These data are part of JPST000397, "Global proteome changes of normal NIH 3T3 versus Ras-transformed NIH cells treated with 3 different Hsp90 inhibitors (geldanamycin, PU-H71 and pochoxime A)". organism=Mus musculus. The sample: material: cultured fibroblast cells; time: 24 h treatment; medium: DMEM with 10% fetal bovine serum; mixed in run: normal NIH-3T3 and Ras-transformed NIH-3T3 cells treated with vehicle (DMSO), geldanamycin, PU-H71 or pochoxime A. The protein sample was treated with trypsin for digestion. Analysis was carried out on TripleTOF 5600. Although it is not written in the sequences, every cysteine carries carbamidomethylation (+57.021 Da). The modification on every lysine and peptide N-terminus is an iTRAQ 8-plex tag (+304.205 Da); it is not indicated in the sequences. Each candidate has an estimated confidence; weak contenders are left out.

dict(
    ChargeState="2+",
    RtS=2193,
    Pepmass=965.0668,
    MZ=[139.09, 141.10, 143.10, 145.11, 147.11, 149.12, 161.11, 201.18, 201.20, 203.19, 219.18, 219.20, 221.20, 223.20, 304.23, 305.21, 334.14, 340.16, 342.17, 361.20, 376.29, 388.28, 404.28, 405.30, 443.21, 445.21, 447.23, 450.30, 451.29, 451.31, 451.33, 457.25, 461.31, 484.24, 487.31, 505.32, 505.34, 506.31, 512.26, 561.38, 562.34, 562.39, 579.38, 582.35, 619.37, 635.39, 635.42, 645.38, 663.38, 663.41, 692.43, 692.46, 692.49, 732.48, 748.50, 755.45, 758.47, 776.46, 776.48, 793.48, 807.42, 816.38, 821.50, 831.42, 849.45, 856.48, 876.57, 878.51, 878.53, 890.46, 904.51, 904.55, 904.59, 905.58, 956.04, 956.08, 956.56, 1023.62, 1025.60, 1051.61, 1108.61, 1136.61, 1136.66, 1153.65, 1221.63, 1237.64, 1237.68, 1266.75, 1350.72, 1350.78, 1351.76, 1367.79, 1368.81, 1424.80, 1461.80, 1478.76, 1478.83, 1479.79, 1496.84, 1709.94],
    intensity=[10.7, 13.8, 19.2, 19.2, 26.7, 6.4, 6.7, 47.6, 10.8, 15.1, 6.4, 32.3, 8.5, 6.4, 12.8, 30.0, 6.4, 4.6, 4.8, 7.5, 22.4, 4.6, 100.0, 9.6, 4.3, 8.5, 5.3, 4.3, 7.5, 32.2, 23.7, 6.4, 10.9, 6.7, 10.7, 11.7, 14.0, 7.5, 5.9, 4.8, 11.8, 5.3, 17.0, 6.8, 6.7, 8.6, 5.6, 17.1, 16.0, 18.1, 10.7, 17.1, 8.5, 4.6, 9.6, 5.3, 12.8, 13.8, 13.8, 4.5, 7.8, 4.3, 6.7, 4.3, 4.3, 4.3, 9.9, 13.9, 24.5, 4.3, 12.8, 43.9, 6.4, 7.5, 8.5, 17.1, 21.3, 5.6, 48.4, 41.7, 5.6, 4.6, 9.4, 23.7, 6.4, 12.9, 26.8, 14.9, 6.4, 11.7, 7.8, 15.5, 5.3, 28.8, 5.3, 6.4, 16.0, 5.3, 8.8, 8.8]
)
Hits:
- VTGTLQFGELQK (prob. 99%)
Mass error: -0.1 ppm; Share of listed intensity explained: 50%; Bonds covered: 11 of 11; Neutral mass: 1928.119 Da; Order not shown by the fragments: none
Annotation: intact tag = 305.21; a1 = 376.29; b1 = 404.28; FGEL internal = 447.23; y1 = 451.31; b2-H2O = 487.31; b2 = 505.34; b3 = 562.34; y2 = 579.38; b4-H2O = 645.38; y3 = 692.46; b5-H2O = 758.47; b5 = 776.48; y4 = 821.50; y5 = 878.53; b6 = 904.55; prec-H2O^2 = 956.08; prec-NH3^2 = 956.56; a7 = 1023.62; y6 = 1025.60; b7 = 1051.61; b8 = 1108.61; y7-NH3 = 1136.61; y7 = 1153.65; b9 = 1237.68; y8 = 1266.75; b10 = 1350.78; y9 = 1367.79; y10 = 1424.80; b11-NH3 = 1461.80; b11 = 1478.83